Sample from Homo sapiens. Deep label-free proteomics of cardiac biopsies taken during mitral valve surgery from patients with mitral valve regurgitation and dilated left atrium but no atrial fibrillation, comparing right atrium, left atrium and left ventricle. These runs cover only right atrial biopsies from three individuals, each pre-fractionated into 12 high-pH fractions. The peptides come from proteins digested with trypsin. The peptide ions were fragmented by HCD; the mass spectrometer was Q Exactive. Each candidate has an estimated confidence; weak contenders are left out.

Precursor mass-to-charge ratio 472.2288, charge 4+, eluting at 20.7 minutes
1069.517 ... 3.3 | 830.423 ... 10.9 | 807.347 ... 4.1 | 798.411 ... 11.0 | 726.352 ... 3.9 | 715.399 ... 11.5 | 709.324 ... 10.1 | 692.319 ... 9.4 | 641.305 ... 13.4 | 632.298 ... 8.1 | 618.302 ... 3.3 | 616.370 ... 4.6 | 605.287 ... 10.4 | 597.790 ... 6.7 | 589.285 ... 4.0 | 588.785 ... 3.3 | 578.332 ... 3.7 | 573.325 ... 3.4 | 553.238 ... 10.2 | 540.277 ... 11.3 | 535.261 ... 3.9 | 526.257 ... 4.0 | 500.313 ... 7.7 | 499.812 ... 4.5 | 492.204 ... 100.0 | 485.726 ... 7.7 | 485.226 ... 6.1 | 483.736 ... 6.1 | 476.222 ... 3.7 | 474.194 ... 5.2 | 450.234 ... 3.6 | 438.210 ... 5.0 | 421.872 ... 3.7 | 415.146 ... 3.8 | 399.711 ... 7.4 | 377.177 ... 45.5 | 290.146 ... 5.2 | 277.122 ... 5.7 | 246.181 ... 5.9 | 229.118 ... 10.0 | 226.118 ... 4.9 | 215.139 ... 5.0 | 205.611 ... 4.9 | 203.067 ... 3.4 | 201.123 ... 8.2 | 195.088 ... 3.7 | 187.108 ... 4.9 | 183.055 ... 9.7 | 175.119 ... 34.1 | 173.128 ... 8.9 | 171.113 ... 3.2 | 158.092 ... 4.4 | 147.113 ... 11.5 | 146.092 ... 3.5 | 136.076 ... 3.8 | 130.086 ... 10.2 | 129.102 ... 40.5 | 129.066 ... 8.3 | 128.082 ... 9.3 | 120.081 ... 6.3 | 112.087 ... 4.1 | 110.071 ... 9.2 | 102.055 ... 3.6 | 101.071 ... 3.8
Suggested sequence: DKGHDGVKELDSLN[+0.9840]SDR
Match confidence: confident, 98%
Mods: deamidation on N14
Calculated mass: 1884.8813 Da
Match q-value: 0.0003
Species: Homo sapiens
Observed mass: 1884.886 Da
Residues the ladder does not order: D1-H4, G6-V7, K8-E9
Marked peaks:
ion	m/z
y1	175.119
y2	290.146
y3	377.177
y4	492.204
y5	605.287
y6	692.319
y7	807.347
y10^2	589.285
b4	438.210
b5	553.238
b5^2	277.122
b7	709.324
b9^2	483.736
b10^2	540.277
b11^2	597.790
b12^2	641.305
y1-17	158.092
y4-18	474.194
b2-18	226.118
b11-18^2	588.785
b12-18^2	632.298
int. SL-28	173.128
int. GH	195.088
int. SL	201.123
int. DS	203.067
int. LD	229.118
Imm-E	102.055
Imm-H	110.071
Imm-R-17	112.087